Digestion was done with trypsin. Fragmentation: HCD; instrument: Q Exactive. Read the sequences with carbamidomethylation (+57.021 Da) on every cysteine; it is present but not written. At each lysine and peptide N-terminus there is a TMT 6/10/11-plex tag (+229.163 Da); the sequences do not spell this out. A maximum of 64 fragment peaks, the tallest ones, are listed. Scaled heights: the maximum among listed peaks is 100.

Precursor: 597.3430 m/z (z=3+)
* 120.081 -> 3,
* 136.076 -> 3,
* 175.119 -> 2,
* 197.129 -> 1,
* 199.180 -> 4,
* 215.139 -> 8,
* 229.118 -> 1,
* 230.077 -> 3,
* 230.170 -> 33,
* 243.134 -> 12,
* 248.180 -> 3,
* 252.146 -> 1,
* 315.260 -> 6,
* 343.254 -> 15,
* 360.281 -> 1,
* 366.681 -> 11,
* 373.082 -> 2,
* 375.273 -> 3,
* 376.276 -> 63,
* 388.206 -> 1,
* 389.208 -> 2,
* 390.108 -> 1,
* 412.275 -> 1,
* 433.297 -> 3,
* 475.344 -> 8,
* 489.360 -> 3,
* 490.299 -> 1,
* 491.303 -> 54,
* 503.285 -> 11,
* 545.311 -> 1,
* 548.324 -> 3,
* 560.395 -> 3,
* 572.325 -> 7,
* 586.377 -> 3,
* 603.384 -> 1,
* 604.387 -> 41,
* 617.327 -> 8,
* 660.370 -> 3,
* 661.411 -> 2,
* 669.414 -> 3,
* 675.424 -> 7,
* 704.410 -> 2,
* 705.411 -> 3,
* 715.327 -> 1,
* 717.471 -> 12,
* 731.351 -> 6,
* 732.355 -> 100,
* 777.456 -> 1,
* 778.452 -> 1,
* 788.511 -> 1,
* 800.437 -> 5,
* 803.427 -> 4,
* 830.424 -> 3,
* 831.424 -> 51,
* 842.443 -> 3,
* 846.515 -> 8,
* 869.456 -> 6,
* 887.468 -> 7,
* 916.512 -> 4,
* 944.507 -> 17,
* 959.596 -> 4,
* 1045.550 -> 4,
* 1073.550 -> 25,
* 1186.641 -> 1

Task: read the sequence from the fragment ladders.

Neutral mass 1789.007 Da (precursor m/z 597.3430, 3+).

Reading the y ions from the C-terminus, with water plus a proton (19.018) as the start:
y1 376.276: +357.258 = K(+229.16)
y2 491.303: +115.027 = D
y3 604.387: +113.084 = L/I
y4 717.471: +113.084 = L/I
y5 846.515: +129.044 = E
y6 959.596: +113.081 = L/I
Last y -> MH+ (whole peptide): 830.42 = a gap, not read here

Reading from the N-terminal end, the b series starts at a proton (1.007):
b1 343.254: +342.247 = L/I with the terminal +229.16
b2 503.285: +160.031 = C(+57.02)
b3 617.327: +114.042 = N
b4 732.355: +115.028 = D
b5 831.424: +99.069 = V
b6 944.507: +113.083 = L/I
b7 1073.550: +129.043 = E
b8 1186.641: +113.091 = L/I
Whole peptide (MH+, less water) minus the last b ion: 585.36 = a gap, not read here

So the match is ICNDVLELLDK, and its mass works out to 1789.006 Da. Note that the steps do not separate L from I.

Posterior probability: 99%
Peaks accounted for: 732.355 = b4, 376.276 = y1, 491.303 = y2, 831.424 = b5, 604.387 = y3, 230.170 = whole tag, 1073.550 = b7, 944.507 = b6, 343.254 = b1, 243.134 = int(LE), 717.471 = y4, 503.285 = b2, 617.327 = b3, 846.515 = y5, 215.139 = int(LE-CO), 315.260 = a1, 1045.550 = a7, 803.427 = a5, 916.512 = a6, 959.596 = y6, 230.077 = int(ND), 586.377 = y3-H2O, 1186.641 = b8, 229.118 = int(LD), 715.327 = b4-NH3, 390.108 = int(CND)